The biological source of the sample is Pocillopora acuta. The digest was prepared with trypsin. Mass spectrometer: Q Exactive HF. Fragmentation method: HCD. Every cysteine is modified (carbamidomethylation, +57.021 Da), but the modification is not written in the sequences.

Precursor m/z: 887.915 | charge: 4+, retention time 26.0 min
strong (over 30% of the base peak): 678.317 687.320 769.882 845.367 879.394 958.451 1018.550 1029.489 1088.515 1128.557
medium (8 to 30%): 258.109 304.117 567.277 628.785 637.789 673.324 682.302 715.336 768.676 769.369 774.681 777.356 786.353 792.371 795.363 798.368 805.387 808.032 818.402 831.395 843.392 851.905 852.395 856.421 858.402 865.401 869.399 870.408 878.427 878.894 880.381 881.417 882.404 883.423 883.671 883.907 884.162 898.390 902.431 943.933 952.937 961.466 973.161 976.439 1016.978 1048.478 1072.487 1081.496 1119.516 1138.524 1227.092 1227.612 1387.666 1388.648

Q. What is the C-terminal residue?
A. K, lysine.

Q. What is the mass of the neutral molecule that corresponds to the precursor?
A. 3547.631 Da, obtained as 4 × (m/z − 1.00728).

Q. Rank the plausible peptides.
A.
* EQSQHCKPAAHVTDISDKECVVALYDYQEK: high

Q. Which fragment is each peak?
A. b2 (258.11); y4 (567.28); b11-H2O++ (628.79); b11++ (637.79); b18+++ (678.32); y5 (682.30); b12++ (687.32); b20+++ (774.68); b14-H2O++ (786.35); b14++ (795.36); b15-NH3++ (843.39); y6 (845.37); b15++ (851.91); b7-H2O (880.38); parent-H2O++++ (883.42); parent-NH3++++ (883.67); b7 (898.39); b17-H2O++ (943.93); b17++ (952.94); y7 (958.45); b18++ (1016.98); y8 (1029.49); b9-H2O (1048.48); b19-H2O++ (1072.49); b19++ (1081.50); y18++ (1088.52); b10-H2O (1119.52); y9 (1128.56); y10 (1227.61); y11 (1387.67)

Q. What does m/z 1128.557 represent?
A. Peak at m/z 1128.557, assigned y9: the last 9 residues (VALYDYQEK), charge 1+.

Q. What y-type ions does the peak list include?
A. y4, y5, y6, y7, y8, y9, y10, y11 and y18.